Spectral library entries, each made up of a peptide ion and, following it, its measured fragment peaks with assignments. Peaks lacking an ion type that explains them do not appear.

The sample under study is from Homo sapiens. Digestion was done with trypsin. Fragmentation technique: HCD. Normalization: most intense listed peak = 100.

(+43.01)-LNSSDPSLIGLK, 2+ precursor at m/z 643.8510
  mz:129.102 ab:100 a1+
  mz:130.087 ab:26 y1-NH3+
  mz:147.113 ab:57 y1+
  mz:157.097 ab:85 b1+
  mz:260.196 ab:16 y2+
  mz:271.140 ab:43 b2+
  mz:317.218 ab:49 y3+
  mz:340.161 ab:14 b3-H2O+
  mz:727.471 ab:99 y7+
  mz:842.498 ab:47 y8+
  mz:929.527 ab:45 y9+
  mz:1016.563 ab:65 y10+
  mz:1130.600 ab:31 y11+
ID confidence: confident, 99%